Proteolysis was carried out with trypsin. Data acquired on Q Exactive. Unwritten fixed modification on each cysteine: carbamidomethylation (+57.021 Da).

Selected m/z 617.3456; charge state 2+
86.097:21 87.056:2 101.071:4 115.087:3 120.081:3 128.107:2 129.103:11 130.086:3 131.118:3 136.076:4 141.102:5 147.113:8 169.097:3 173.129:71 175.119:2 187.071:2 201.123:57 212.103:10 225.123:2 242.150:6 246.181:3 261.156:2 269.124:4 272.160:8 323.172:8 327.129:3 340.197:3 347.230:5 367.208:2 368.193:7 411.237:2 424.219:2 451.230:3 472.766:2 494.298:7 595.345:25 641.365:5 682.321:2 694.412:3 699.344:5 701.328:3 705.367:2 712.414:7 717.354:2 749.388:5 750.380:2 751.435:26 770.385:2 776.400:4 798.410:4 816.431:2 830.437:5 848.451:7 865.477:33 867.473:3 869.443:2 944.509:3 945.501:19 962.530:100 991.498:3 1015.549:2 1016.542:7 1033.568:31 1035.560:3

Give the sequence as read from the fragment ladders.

At charge 2+, a precursor m/z of 617.3456 gives a neutral mass of 1232.677 Da.

y fragments, read from the C-terminus, starting with one water and one proton (19.018):
y1 147.113: +128.095 = K
y2 246.181: +99.068 = V
y3 347.230: +101.049 = T
y4 494.298: +147.068 = F
y5 595.345: +101.047 = T
y6 694.412: +99.067 = V
y7 751.435: +57.023 = G
y8 865.477: +114.042 = N
y9 962.530: +97.053 = P
y10 1033.568: +71.038 = A
Between the last y ion and the whole peptide (MH+): 200.12 = maybe L/I + S, or T + V; order not shown

Take a proton (1.007) as the start and read the b series from the N-terminus:
b2 201.123: +200.116 = maybe L/I + S, or T + V; order not shown
b3 272.160: +71.037 = A

Combined: [gap 200.116]APNGVTFTVK. These steps give only the mass of each gap.

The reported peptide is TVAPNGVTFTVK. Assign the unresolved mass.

- TV: calculated 200.116, observed 200.116
Whole peptide: calculated 1232.676 Da, measured 1232.677.

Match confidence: 99%
Fragment matches:
147.11 → y1
246.18 → y2
347.23 → y3
494.30 → y4
595.35 → y5
694.41 → y6
751.44 → y7
865.48 → y8
962.53 → y9
1033.57 → y10
201.12 → b2
272.16 → b3
129.10 → y1-H2O
130.09 → y1-NH3
848.45 → y8-NH3
945.50 → y9-NH3
472.77 → y9-H2O++
1015.55 → y10-H2O
1016.54 → y10-NH3
173.13 → a2
141.10 → int(AP-CO)
169.10 → int(AP)
212.10 → int(PN)
269.12 → int(PNG)
368.19 → int(PNGV)
87.06 → Imm-N
120.08 → Imm-F